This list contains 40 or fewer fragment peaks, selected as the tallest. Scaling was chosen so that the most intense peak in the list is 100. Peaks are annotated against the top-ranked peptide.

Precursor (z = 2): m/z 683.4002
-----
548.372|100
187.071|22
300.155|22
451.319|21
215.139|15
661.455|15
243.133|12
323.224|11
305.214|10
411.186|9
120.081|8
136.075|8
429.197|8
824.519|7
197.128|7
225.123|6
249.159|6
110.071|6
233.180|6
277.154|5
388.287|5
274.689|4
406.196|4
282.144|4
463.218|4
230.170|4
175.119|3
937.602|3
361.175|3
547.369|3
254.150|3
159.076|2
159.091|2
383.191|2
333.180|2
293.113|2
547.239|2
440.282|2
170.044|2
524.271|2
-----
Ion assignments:
  136.075 imm. Y
  159.076 int GE-CO
  187.071 int GE
  215.139 a_2
  225.123 b_2-H2O
  243.133 b_2
  249.159 int LY-CO
  277.154 int LY
  282.144 b_3-H2O
  300.155 b_3
  305.214 whole tag
  406.196 int ELY
  411.186 b_4-H2O
  429.197 b_4
  451.319 y_1
  463.218 int GELY
  524.271 b_5-H2O
  548.372 y_2
  661.455 y_3
  824.519 y_4
  937.602 y_5
Matches:
#1 EIGELYLPK[TMTpro] (0.99)
Modified residues: a TMTpro tag on K9 | Molecular formula: C58[13C]7H105N11[15N]2O18 | Calculated monoisotopic mass: 1364.7876 Da | Intensity explained: 78% | Bond coverage: 7 of 8 | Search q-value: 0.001 | Observed mass: 1364.786 Da | Residues the ladder does not order: E1-I2

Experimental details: The sample derives from Homo sapiens. Digestion enzyme: trypsin. Setup: Orbitrap Exploris 480, HCD.